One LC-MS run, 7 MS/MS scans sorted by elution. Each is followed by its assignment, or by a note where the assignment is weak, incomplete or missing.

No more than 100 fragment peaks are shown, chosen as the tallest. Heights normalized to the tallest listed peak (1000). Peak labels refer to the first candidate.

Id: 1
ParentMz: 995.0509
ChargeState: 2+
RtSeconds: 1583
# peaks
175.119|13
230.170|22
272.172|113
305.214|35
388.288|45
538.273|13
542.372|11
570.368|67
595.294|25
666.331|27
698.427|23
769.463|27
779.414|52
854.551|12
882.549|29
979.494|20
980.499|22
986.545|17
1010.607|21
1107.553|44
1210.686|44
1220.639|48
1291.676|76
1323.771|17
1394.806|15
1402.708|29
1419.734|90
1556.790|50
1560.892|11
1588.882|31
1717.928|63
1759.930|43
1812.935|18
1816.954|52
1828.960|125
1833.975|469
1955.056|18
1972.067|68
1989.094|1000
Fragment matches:
175.12  y1
272.17  y2
538.27  y4
595.29  y5
666.33  y6
779.41  y7
979.49  y9
1107.55  y10
1220.64  y11
1291.68  y12
1419.73  y13
1556.79  y14
570.37  b2
698.43  b3
769.46  b4
882.55  b5
1010.61  b6
1210.69  b8
1323.77  b9
1394.81  b10
1588.88  b12
1717.93  b13
1402.71  y13-NH3
542.37  a2
854.55  a5
1560.89  a12
986.55  precursor-NH3 2+
1989.09  precursor
305.21  cleaved tag
980.50  y9 13C
Assignment: (+304.21)-KHQALQAEIAGHEPR
Estimated confidence: favoured, 75%
Alternative assignments: K(+304.21)HQALQAEIAGHEPR [outside chance, 25%]
The doubt is over which residue is modified.

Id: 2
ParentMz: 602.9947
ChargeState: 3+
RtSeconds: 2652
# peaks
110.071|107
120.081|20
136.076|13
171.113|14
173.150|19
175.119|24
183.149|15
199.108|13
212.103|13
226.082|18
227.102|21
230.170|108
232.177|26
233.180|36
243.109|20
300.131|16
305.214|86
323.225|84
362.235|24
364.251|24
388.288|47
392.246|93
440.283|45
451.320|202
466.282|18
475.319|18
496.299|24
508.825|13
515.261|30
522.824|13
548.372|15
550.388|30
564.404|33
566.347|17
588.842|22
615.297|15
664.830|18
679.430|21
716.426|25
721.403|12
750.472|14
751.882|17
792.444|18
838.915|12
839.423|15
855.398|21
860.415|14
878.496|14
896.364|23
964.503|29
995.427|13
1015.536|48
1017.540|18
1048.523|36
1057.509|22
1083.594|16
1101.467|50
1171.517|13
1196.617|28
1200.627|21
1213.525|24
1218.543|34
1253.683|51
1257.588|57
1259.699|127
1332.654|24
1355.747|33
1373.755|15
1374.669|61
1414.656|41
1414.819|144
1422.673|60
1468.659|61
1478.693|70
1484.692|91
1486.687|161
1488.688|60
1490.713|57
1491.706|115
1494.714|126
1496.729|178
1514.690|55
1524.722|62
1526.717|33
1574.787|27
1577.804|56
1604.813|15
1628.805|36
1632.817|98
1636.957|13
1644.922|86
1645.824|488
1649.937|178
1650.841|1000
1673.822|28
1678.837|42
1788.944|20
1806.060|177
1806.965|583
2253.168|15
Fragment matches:
451.32  y1
550.39  y2
679.43  y3
750.47  y4
1015.54  y6
1332.65  y9
362.24  b1
475.32  b2
792.44  b5
1057.51  b7
1257.59  b9
548.37  a3
1806.97  precursor
305.21  cleaved tag
Assignment: (+304.21)-GITSENEAEVK(+304.21) with a sodium ion in place of a proton (+21.982 Da) (unlocalised)
Estimated confidence: uncertain, 40%
Alternative assignments: something else [uncertain, 60%]

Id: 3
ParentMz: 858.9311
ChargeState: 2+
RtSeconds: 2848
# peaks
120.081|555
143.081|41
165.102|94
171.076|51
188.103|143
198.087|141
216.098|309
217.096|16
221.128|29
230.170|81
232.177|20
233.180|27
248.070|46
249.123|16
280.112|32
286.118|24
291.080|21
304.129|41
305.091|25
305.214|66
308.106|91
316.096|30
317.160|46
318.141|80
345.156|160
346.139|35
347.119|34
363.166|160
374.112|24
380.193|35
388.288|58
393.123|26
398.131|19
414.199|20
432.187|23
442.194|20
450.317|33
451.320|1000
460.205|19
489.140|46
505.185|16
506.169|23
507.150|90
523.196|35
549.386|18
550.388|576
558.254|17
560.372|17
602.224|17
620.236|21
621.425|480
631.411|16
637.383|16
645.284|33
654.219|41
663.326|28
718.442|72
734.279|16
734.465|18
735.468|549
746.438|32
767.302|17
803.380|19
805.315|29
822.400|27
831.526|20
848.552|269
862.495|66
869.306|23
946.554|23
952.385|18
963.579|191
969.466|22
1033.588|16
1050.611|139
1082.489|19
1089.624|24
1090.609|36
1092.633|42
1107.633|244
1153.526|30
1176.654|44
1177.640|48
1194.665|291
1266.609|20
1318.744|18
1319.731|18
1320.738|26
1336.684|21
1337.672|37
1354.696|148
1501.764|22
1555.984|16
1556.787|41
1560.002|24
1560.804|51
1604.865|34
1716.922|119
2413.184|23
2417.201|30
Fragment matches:
451.32  y1
550.39  y2
621.43  y3
735.47  y4
848.55  y5
963.58  y6
1050.61  y7
1107.63  y8
1194.67  y9
1354.70  y10
1501.76  y11
216.10  b2
363.17  b3
523.20  b4
869.31  b8
718.44  y4-NH3
831.53  y5-NH3
946.55  y6-NH3
1033.59  y7-NH3
1089.62  y8-H2O
1090.61  y8-NH3
1176.65  y9-H2O
1177.64  y9-NH3
1336.68  y10-H2O
1337.67  y10-NH3
198.09  b2-H2O
345.16  b3-H2O
346.14  b3-NH3
505.19  b4-H2O
506.17  b4-NH3
188.10  a2
221.13  internal TF-CO
248.07  internal C(+57.02)S
249.12  internal TF
280.11  internal FC(+57.02)-CO
305.09  internal C(+57.02)SG
308.11  internal FC(+57.02)
347.12  internal SGSD
414.20  internal DLNA
120.08  imm(F)
305.21  cleaved tag
Assignment: NTFC(+57.02)SGSDLNAVK(+304.21)
Estimated confidence: secure, 99%

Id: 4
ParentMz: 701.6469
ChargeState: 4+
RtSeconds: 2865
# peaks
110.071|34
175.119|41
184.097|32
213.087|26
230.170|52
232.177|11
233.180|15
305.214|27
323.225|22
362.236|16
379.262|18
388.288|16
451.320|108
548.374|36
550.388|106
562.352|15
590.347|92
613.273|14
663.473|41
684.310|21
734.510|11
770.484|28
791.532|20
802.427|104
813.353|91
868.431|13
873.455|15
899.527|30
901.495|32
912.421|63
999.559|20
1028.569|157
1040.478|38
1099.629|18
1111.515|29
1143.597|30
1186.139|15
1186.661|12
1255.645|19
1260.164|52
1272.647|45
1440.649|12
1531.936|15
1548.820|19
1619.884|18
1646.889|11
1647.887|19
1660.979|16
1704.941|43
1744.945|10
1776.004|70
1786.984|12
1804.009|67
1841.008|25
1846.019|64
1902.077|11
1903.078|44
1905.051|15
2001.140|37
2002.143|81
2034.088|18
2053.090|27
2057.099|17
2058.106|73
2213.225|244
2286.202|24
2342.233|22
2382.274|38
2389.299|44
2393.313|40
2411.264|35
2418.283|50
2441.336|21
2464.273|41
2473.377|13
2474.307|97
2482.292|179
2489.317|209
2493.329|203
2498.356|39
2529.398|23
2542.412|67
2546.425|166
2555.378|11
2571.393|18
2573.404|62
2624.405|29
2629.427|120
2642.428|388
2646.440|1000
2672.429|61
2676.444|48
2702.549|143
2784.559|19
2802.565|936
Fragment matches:
175.12  y1
770.48  y3
899.53  y4
1028.57  y5
1143.60  y6
1272.65  y7
1704.94  y8
1804.01  y9
1903.08  y10
2002.14  y11
362.24  b1
590.35  b2
802.43  b4
901.50  b5
1099.63  b7
1531.94  b8
1660.98  b9
1776.00  b10
1905.05  b11
2034.09  b12
1786.98  y9-NH3
562.35  a2
305.21  cleaved tag
Assignment: (+304.21)-GK(+100.02)PDVVVK(+304.21)EDEEYK(+304.21)R
Estimated confidence: probable, 90%

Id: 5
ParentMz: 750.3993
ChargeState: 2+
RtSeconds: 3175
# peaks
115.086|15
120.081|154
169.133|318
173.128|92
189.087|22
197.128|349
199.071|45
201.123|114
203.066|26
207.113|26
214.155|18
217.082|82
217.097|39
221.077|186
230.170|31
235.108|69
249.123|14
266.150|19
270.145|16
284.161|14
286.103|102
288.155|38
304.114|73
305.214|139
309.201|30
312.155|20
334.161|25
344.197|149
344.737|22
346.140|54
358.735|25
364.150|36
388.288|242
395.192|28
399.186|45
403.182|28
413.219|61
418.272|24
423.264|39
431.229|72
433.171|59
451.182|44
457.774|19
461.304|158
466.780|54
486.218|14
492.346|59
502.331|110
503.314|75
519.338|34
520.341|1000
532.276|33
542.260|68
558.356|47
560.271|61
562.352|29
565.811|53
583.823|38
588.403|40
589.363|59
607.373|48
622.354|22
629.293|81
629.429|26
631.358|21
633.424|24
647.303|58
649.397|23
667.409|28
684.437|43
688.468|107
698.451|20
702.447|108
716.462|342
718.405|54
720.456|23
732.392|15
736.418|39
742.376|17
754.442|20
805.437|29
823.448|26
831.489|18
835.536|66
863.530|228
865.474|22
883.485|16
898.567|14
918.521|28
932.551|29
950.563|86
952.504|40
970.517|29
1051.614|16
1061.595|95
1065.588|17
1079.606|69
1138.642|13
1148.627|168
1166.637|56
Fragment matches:
221.08  y2
334.16  y3
520.34  b2
716.46  b4
863.53  b5
950.56  b6
1079.61  b7
1166.64  b8
583.82  b8 2+
203.07  y2-H2O
403.18  y4-H2O
502.33  b2-H2O
503.31  b2-NH3
698.45  b4-H2O
423.26  b5-H2O 2+
932.55  b6-H2O
466.78  b6-H2O 2+
1061.60  b7-H2O
1148.63  b8-H2O
631.36  b9-H2O 2+
492.35  a2
688.47  a4
835.54  a5
1051.61  a7
1138.64  a8
169.13  internal PV-CO
173.13  internal SL-CO
189.09  internal SE-CO
197.13  internal PV
199.07  internal SE-H2O
201.12  internal SL
207.11  internal FS-CO
217.08  internal SE
217.10  internal FS-H2O
235.11  internal FS
270.15  internal SLS-H2O
286.10  internal SES-H2O
288.16  internal SLS
304.11  internal SES
344.20  internal PVF
346.14  internal FSE-H2O
364.15  internal FSE
431.23  internal PVFS
451.18  internal FSES
560.27  internal PVFSE
629.43  internal K(+304.21)PV
647.30  internal PVFSES
120.08  imm(F)
305.21  cleaved tag
Assignment: SK(+304.21)PVFSESLSD
Estimated confidence: secure, 99%

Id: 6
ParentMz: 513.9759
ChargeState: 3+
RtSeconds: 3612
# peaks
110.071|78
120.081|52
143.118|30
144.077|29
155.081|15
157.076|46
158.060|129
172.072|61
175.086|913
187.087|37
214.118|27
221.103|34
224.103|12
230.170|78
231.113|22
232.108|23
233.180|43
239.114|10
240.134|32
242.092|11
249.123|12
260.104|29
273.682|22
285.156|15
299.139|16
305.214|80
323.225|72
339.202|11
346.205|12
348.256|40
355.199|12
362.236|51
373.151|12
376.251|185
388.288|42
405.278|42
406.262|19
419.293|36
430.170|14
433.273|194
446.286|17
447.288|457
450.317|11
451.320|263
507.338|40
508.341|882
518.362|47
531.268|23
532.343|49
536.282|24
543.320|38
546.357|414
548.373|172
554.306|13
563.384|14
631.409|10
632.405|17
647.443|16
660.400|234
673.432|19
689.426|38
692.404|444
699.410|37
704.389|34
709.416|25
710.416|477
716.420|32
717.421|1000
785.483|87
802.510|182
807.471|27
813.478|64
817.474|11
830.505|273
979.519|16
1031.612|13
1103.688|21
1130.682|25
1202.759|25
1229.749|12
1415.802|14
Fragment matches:
451.32  y1
508.34  y2
710.42  y3
376.25  b1
447.29  b2
546.36  b3
660.40  b4
717.42  b5
830.51  b6
692.40  y3-H2O
699.41  b5-H2O
813.48  b6-NH3
348.26  a1
419.29  a2
518.36  a3
632.41  a4
689.43  a5
802.51  a6
144.08  internal NG-CO
172.07  internal NG
214.12  internal VN
232.11  internal W(+15.99)G-CO
260.10  internal W(+15.99)G
285.16  internal AVN
305.21  cleaved tag
Assignment: (+304.21)-AAVNGLW(+15.99)GK(+304.21)
Estimated confidence: probable, 90%

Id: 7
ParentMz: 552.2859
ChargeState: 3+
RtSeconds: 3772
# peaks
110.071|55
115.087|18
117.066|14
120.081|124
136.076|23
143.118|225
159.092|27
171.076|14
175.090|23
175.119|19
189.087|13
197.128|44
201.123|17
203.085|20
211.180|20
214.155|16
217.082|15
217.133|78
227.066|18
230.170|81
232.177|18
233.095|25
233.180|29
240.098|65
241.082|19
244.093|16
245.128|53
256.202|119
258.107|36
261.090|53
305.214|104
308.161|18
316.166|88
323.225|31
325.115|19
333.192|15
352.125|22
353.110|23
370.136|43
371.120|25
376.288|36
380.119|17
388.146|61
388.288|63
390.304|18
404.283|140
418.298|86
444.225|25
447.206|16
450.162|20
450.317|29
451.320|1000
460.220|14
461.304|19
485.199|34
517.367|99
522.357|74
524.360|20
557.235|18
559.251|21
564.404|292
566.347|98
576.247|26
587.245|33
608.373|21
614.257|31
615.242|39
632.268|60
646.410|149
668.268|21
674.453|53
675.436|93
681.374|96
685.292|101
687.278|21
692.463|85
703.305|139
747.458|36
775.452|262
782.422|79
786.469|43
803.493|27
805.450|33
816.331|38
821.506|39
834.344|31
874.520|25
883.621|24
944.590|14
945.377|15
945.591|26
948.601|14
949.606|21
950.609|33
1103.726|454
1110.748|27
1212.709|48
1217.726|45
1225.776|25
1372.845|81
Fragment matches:
451.32  y1
564.40  y2
692.46  y3
821.51  y4
244.09  b2
388.15  b4
485.20  b5
632.27  b6
703.31  b7
834.34  b8
674.45  y3-H2O
675.44  y3-NH3
803.49  y4-H2O
227.07  b2-NH3
370.14  b4-H2O
371.12  b4-NH3
614.26  b6-H2O
615.24  b6-NH3
685.29  b7-H2O
816.33  b8-H2O
945.38  b9-H2O
316.17  internal PFA
447.21  internal PFAM
576.25  internal PFAME
120.08  imm(F)
305.21  cleaved tag
Assignment: QDGSPFAMEQIK(+304.21)
Estimated confidence: secure, 99%

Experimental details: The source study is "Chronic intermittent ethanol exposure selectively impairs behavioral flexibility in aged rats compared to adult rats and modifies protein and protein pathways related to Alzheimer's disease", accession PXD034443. Sampled organism(s): Rattus norvegicus. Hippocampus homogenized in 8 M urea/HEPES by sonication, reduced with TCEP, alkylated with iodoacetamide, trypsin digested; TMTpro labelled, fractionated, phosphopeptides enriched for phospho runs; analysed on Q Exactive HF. Sample conditions: material: hippocampus; time: young adult (8 weeks old at start); tmt mix: ethanol gavage and water gavage rats; fraction: 16. Digestion: trypsin. Data were collected on Q Exactive HF.